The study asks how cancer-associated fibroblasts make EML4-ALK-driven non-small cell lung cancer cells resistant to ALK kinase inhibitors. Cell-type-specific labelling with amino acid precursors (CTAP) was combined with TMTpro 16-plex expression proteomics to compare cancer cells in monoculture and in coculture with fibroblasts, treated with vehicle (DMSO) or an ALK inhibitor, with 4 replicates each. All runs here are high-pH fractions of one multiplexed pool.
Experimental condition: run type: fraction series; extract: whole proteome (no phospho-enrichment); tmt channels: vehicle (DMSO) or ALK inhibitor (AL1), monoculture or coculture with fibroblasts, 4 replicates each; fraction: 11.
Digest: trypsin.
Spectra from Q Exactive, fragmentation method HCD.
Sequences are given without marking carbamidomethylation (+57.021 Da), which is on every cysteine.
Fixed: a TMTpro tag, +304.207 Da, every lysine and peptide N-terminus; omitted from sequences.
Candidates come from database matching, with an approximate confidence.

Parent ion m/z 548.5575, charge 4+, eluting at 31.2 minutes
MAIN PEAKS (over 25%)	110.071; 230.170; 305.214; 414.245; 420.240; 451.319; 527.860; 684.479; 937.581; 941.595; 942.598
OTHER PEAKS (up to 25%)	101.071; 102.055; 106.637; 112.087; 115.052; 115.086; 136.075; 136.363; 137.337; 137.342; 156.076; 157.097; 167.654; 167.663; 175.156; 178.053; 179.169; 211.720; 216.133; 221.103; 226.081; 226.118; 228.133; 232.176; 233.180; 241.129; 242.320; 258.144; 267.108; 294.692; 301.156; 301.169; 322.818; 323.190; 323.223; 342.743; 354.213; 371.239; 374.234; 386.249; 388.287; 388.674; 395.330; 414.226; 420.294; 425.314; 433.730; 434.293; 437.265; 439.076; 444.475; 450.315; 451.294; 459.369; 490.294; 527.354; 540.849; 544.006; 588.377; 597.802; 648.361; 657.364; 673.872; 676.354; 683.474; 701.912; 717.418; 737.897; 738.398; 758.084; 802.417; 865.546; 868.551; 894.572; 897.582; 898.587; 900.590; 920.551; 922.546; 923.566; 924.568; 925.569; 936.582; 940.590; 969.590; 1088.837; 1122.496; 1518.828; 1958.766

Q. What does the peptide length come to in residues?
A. Residue count: 13.

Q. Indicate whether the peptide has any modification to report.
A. Negative.

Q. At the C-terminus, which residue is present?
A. Lysine (K)

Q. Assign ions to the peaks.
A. y1+ at 451.319, y2+ at 588.377, y2++ at 294.692, y3+ at 717.418, b1+ at 420.240, b3+ at 676.354, b9++ at 673.872, b10++ at 737.897, b11++ at 802.417, y1-NH3+ at 434.293, a3+ at 648.361, imm Q at 101.071, imm E at 102.055, imm H at 110.071, imm R-NH3 at 112.087, intact tag at 305.214, b10++ iso1 at 738.398

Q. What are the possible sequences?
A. DQQNTSRLVQEHK [99%]

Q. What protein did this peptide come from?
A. Mitogen-activated protein kinase kinase kinase 7 (MAP3K7, O43318), residues 560 to 572.

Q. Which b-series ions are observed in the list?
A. b1, b3, b9, b10 and b11.

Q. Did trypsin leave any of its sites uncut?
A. Uncut after R7; total 1.

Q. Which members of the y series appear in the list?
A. y1, y2 and y3.